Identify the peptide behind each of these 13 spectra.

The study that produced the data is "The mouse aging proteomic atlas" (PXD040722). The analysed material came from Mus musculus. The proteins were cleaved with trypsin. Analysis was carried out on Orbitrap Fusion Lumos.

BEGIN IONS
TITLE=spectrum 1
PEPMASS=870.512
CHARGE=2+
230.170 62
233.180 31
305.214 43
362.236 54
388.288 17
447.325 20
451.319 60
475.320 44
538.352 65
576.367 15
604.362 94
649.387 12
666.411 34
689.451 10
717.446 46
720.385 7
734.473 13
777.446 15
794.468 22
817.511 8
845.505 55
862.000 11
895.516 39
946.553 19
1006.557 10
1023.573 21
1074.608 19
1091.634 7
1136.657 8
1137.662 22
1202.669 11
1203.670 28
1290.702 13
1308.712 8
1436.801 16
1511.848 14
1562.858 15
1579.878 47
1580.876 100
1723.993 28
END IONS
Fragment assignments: y1+ = 451.319, y2+ = 538.352, y3+ = 666.411, y4+ = 794.468, y5+ = 895.516, y6+ = 1023.573, y7+ = 1136.657, b1+ = 362.236, b2+ = 475.320, b3+ = 604.362, b4+ = 717.446, b5+ = 845.505, b6+ = 946.553, b7+ = 1074.608, b8+ = 1202.669, y3-NH3+ = 649.387, y4-NH3+ = 777.446, y6-NH3+ = 1006.557, a2+ = 447.325, a3+ = 576.367, a4+ = 689.451, a5+ = 817.511, precursor-NH3++ = 862.000, tag ion = 305.214
Call: [TMTpro]-GLELQTQQSK[TMTpro] [0.99]
Calculated mass: 1739.0074 Da; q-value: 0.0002; Neutral mass: 1739.009 Da; Stretches of unproven order: none

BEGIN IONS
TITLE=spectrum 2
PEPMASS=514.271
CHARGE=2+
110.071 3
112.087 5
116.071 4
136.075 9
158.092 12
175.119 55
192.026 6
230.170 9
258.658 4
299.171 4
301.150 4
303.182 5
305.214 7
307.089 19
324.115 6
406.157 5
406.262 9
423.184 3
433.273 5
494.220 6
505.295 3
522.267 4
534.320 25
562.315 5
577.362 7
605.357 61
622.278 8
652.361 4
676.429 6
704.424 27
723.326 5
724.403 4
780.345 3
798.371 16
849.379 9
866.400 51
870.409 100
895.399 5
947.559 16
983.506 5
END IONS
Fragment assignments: y1+ = 175.119, y2+ = 324.115, y3+ = 423.184, y4+ = 494.220, b3+ = 534.320, b4+ = 605.357, b5+ = 704.424, y1-NH3+ = 158.092, y2-NH3+ = 307.089, y3-NH3+ = 406.157, a4+ = 577.362, a5+ = 676.429, R-NH3 immonium = 112.087, tag ion = 305.214
Call: [+304.2071]-AASAVC[+45.9877]R [0.90]
Neutral mass: 1026.527 Da

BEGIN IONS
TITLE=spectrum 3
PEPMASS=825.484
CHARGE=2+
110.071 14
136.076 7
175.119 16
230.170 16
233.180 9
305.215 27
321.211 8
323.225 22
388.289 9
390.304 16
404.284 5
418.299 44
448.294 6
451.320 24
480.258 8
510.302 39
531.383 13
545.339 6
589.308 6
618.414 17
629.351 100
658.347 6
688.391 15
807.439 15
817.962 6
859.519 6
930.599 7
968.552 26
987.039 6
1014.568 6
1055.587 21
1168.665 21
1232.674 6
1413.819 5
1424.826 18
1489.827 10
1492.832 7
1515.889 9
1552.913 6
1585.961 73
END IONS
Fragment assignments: y1+ = 175.119, y5+ = 545.339, y12+ = 1232.674, b1+ = 418.299, b2+ = 531.383, b3+ = 618.414, b6+ = 859.519, y10-CH4SO+ = 968.552, y11-CH4SO+ = 1055.587, y12-CH4SO+ = 1168.665, a1+ = 390.304, tag ion = 305.215
Call: [TMTpro]-LLSPGSVM[Oxidation]LVSAR [0.99]
Calculated mass: 1648.9507 Da; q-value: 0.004; Neutral mass: 1648.953 Da; Stretches of unproven order: P4-S6, V7-M8, L9-A12

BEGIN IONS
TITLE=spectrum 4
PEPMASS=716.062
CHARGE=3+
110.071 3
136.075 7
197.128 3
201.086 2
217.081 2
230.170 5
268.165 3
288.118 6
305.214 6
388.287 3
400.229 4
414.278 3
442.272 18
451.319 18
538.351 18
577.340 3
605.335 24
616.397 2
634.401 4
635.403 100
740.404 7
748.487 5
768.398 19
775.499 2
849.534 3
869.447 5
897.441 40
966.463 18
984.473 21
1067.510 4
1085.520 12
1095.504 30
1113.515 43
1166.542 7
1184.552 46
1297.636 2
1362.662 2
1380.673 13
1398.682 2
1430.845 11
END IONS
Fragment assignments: y1+ = 451.319, y2+ = 538.351, y3+ = 635.403, y4+ = 748.487, y5+ = 849.534, b1+ = 442.272, b2+ = 605.335, b3+ = 768.398, b4+ = 897.441, b5+ = 984.473, b6+ = 1113.515, b7+ = 1184.552, b8+ = 1297.636, b9+ = 1398.682, b5-H2O+ = 966.463, b6-H2O+ = 1095.504, b7-H2O+ = 1166.542, b9-H2O+ = 1380.673, a1+ = 414.278, a2+ = 577.340, a3+ = 740.404, a4+ = 869.447, a6+ = 1085.520, int(EA) = 201.086, int(ES) = 217.081, int(SEA) = 288.118, H immonium = 110.071, Y immonium = 136.075, tag ion = 305.214
Call: [TMTpro]-HYYESEALTIPSK[TMTpro] [0.99]
Calculated mass: 2145.1603 Da; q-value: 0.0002; Neutral mass: 2145.164 Da; Stretches of unproven order: none

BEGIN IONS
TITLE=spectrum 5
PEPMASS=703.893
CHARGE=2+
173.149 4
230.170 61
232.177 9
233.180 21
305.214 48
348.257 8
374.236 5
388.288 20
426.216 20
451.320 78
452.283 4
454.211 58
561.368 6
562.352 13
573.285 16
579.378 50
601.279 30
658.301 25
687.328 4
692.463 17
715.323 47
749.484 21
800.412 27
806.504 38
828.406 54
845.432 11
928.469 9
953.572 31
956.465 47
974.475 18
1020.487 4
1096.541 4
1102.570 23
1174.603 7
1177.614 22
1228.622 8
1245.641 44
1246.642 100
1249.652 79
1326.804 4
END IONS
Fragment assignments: y1+ = 451.320, y2+ = 579.378, y3+ = 692.463, y4+ = 749.484, y5+ = 806.504, y6+ = 953.572, b1+ = 454.211, b2+ = 601.279, b3+ = 658.301, b4+ = 715.323, b5+ = 828.406, b6+ = 956.465, y2-H2O+ = 561.368, y2-NH3+ = 562.352, a1+ = 426.216, a2+ = 573.285, a4+ = 687.328, a5+ = 800.412, a6+ = 928.469, tag ion = 305.214
Call: [+304.2071]-C[+45.9877]FGGLQK[+304.2071] [0.90]
Neutral mass: 1405.771 Da

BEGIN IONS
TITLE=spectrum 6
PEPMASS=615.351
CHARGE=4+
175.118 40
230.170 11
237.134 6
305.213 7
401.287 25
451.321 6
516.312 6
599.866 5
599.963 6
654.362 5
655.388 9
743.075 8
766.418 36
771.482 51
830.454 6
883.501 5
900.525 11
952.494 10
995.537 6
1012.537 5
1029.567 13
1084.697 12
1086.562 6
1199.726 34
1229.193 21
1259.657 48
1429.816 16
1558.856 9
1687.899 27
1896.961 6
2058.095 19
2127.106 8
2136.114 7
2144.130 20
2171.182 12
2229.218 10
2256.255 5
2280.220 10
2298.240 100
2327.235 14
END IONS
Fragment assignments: y1+ = 175.118, y3+ = 401.287, y4+ = 516.312, y6+ = 771.482, y7+ = 900.525, y8+ = 1029.567, y10+ = 1259.657, b4+ = 1084.697, b5+ = 1199.726, b7+ = 1429.816, b8+ = 1558.856, b9+ = 1687.899, b12+ = 2058.095, b13+ = 2171.182, y5-NH3+ = 655.388, y7-NH3+ = 883.501, y8-NH3+ = 1012.537, y14-NH3++ = 995.537, tag ion = 305.213
Call: [TMTpro]-FSLK[TMTpro]DTEEEVRDIIR [0.99]
Calculated mass: 2457.3724 Da; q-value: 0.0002; Neutral mass: 2457.375 Da; Stretches of unproven order: F1-K4, T6-E7, V10-R11

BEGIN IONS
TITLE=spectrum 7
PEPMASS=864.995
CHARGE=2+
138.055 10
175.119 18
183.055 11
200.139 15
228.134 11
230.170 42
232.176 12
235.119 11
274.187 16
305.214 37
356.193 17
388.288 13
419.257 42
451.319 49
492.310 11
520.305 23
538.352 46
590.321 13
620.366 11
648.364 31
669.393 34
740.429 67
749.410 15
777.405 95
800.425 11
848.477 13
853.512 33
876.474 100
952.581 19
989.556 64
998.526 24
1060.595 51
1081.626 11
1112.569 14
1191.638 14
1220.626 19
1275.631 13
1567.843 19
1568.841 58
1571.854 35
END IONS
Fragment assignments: y1+ = 451.319, y2+ = 538.352, y3+ = 669.393, y4+ = 740.429, y5+ = 853.512, y6+ = 952.581, y7+ = 1081.626, b1+ = 419.257, b2+ = 520.305, b3+ = 648.364, b4+ = 777.405, b5+ = 876.474, b6+ = 989.556, b7+ = 1060.595, b8+ = 1191.638, a2+ = 492.310, a3+ = 620.366, a4+ = 749.410, a5+ = 848.477, tag ion = 305.214
Call: [TMTpro]-NTQEVIAMSK[TMTpro] [0.99]
Calculated mass: 1727.9737 Da; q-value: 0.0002; Neutral mass: 1727.975 Da; Stretches of unproven order: none

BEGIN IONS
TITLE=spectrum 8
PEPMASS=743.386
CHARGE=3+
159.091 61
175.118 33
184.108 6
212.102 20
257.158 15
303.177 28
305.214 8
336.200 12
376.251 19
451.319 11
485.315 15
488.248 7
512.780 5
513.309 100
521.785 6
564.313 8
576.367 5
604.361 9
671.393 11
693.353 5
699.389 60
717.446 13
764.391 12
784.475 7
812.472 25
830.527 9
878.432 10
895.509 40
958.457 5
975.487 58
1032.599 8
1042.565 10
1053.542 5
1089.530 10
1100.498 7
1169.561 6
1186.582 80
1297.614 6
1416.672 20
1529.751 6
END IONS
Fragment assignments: y1+ = 175.118, y4+ = 564.313, y5+ = 693.353, y6+ = 764.391, y7+ = 878.432, y8+ = 975.487, y8++ = 488.248, y9+ = 1089.530, y10+ = 1186.582, y12+ = 1416.672, y13+ = 1529.751, b1+ = 376.251, b2+ = 513.309, b2++ = 257.158, b3+ = 699.389, b4+ = 812.472, b6+ = 1042.565, b6++ = 521.785, y8-NH3+ = 958.457, y10-NH3+ = 1169.561, y11-H2O+ = 1297.614, b5-H2O+ = 895.509, b6-H2O++ = 512.780, a2+ = 485.315, a3+ = 671.393, a4+ = 784.475, int(PN-CO) = 184.108, int(PN) = 212.102, W immonium = 159.091, tag ion = 305.214
Call: [TMTpro]-AHWLTEPNPNAEELFR [0.99]
Calculated mass: 2227.1347 Da; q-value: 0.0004; Neutral mass: 2227.136 Da; Stretches of unproven order: T5-E6, E13-F15

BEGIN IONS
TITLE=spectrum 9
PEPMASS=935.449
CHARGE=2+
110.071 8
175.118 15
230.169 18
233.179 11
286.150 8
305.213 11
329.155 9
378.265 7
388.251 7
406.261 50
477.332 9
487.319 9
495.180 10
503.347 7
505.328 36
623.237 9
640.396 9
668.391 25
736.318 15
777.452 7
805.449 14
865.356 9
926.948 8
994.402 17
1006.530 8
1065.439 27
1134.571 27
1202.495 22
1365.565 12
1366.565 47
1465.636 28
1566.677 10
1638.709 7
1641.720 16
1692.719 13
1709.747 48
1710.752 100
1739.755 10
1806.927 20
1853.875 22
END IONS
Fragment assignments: y1+ = 175.118, y4+ = 495.180, y5+ = 623.237, y6+ = 736.318, y7+ = 865.356, y8+ = 994.402, y9+ = 1065.439, y10+ = 1202.495, y11+ = 1365.565, b1+ = 406.261, b2+ = 505.328, b3+ = 668.391, b4+ = 805.449, b7+ = 1134.571, y3-NH3+ = 329.155, b2-H2O+ = 487.319, a1+ = 378.265, a2+ = 477.332, a3+ = 640.396, a4+ = 777.452, H immonium = 110.071, tag ion = 305.213
Call: [+304.2071]-TVYHAEEIQC[+45.9877]NGR [0.90]
Neutral mass: 1868.883 Da

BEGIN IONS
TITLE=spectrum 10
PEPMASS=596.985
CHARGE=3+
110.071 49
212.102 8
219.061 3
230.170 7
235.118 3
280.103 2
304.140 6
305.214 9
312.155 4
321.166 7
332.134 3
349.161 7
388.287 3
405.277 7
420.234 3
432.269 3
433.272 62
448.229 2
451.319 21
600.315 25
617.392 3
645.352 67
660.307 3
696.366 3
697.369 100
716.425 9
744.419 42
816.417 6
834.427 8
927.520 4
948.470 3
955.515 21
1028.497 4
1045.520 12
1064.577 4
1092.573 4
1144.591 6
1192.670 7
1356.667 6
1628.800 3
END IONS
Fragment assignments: y1+ = 451.319, y2+ = 600.315, y3+ = 697.369, y4+ = 834.427, y5+ = 948.470, y6+ = 1045.520, y7+ = 1144.591, y9+ = 1356.667, b1+ = 433.272, b3+ = 645.352, b4+ = 744.419, b6+ = 955.515, b7+ = 1092.573, y4-H2O+ = 816.417, y6-NH3+ = 1028.497, a1+ = 405.277, a4+ = 716.425, a6+ = 927.520, a7+ = 1064.577, int(PN) = 212.102, int(HP) = 235.118, int(PDV) = 312.155, int(PNH) = 349.161, int(VPNH) = 448.229, int(PDVPNH) = 660.307, H immonium = 110.071, tag ion = 305.214
Call: [+304.2071]-QPDVPNHPC[+45.9877]K[+304.2071] [0.90]
Neutral mass: 1787.933 Da

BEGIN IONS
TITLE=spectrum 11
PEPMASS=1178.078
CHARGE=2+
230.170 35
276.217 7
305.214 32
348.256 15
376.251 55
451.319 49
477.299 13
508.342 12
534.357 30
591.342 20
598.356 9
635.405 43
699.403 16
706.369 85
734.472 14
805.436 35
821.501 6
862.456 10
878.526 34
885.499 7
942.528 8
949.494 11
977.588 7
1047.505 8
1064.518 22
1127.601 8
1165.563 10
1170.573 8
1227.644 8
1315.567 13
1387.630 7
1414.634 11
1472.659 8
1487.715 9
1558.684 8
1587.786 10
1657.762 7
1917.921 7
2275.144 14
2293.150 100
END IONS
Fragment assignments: y1+ = 451.319, y2+ = 598.356, y3+ = 699.403, y5+ = 885.499, y6+ = 942.528, b1+ = 376.251, b2+ = 477.299, b3+ = 591.342, b4+ = 706.369, b5+ = 805.436, b6+ = 862.456, b7+ = 949.494, b8+ = 1064.518, b9+ = 1165.563, y2-CH4SO+ = 534.357, y3-CH4SO+ = 635.405, y4-CH4SO+ = 734.472, y5-CH4SO+ = 821.501, y6-CH4SO+ = 878.526, y7-CH4SO+ = 977.588, y9-CH4SO+ = 1227.644, a1+ = 348.256, tag ion = 305.214
Call: [+304.2071]-ATNDVGSDTC[+45.9877]VGSVTM[+15.9949]K[+304.2071] [0.90]
Neutral mass: 2354.141 Da

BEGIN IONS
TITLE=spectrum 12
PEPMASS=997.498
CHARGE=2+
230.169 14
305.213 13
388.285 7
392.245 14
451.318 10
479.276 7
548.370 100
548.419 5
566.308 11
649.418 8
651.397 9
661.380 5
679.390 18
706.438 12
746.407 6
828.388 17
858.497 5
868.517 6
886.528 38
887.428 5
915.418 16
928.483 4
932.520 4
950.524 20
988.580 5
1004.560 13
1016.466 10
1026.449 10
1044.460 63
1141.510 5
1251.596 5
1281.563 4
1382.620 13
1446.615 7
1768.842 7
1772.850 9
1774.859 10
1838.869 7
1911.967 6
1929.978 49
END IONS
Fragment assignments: y1+ = 451.318, y2+ = 548.370, y3+ = 649.418, y4+ = 706.438, y6+ = 950.524, b1+ = 392.245, b2+ = 479.276, b3+ = 566.308, b4+ = 679.390, b5+ = 828.388, b6+ = 915.418, b7+ = 1044.460, b8+ = 1141.510, b11+ = 1446.615, y6-CH4SO+ = 886.528, y6-H2O+ = 932.520, y9-CH4SO+ = 1251.596, b4-H2O+ = 661.380, b7-H2O+ = 1026.449, b10-CH4SO+ = 1281.563, b11-CH4SO+ = 1382.620, a4+ = 651.397, a6+ = 887.428, a7+ = 1016.466, tag ion = 305.213
Call: [+304.2071]-SSSLC[+45.9877]SEPM[+15.9949]GTPK[+304.2071] [0.90]
Neutral mass: 1992.981 Da

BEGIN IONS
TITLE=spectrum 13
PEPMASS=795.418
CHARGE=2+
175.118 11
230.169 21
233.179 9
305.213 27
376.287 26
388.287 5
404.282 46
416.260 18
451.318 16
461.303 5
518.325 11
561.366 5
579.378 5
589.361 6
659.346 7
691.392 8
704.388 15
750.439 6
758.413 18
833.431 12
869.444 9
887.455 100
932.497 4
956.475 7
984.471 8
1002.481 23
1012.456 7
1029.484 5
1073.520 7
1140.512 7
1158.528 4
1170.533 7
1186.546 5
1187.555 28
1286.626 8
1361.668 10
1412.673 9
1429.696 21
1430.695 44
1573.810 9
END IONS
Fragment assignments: y1+ = 451.318, y2+ = 579.378, y4+ = 750.439, y8+ = 1186.546, b1+ = 404.282, b2+ = 461.303, b4+ = 691.392, y2-H2O+ = 561.366, a1+ = 376.287, tag ion = 305.213
Call: [+304.2071]-VGTEC[+45.9877]GNQK[+304.2071] [0.90]
Neutral mass: 1588.821 Da